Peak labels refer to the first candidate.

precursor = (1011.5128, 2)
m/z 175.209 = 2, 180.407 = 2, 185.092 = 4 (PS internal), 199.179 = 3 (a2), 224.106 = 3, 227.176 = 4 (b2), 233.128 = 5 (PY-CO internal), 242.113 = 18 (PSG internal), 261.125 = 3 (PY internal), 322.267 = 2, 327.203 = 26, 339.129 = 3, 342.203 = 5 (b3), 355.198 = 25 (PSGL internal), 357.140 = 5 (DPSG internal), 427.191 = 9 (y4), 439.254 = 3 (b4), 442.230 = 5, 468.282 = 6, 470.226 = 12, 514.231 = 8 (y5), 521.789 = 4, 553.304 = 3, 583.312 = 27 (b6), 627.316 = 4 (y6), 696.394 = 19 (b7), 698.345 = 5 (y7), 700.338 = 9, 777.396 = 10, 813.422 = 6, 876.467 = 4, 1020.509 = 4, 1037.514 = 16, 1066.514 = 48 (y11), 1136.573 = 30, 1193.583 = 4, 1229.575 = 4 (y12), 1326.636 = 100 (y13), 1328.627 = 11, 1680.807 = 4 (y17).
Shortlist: {"ILDPSGLPYPAAEALSHVGD": "almost certain, 99%"}
PTMs: none
Formula: C91H140N22O30
Calculated mass: 2021.0106 Da
Precursor error: +0.2 ppm
Matched intensity: 65%
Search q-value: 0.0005
Protein match: Adapter molecule Crk isoform X1 (LOC113497932, A0A7E5VYX7)
Location: 186-205
Organism: Trichoplusia ni
Observed mass: 2021.011 Da
Stretches of unproven order: S5-G6, P10-E13, H17-D20

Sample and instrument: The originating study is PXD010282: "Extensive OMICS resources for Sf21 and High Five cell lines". Species in the dataset: Spodoptera frugiperda and Trichoplusia ni. The enzyme used for digestion was trypsin. Peaks come from MaxQuant's processed lists, in which most multiply charged fragments are given as 1+.